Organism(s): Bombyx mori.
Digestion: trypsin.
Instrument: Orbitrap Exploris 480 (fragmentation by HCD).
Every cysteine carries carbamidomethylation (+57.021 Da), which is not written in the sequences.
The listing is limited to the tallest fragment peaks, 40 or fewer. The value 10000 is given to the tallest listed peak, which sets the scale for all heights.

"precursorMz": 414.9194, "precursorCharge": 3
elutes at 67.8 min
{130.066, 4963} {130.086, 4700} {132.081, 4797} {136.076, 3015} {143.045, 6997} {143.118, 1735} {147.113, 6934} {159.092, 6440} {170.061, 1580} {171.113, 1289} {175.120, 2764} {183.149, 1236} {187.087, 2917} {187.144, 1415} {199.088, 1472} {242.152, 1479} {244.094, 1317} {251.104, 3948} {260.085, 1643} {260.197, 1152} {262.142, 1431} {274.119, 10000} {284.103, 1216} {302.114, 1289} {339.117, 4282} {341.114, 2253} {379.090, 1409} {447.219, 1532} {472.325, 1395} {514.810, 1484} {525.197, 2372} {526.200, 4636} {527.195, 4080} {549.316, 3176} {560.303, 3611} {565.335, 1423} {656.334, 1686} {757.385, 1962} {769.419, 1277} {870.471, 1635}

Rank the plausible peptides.
LTAALREDLLK
ID confidence: 0.99
Also possible: none in contention

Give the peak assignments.
130.086: y1-NH3+
147.113: y1+
187.144: y3++
260.197: y2+
514.810: y9++
565.335: y10++
870.471: b8+

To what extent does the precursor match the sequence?
The calculated m/z equals 414.9187; accordingly, the error equals +1.6 ppm.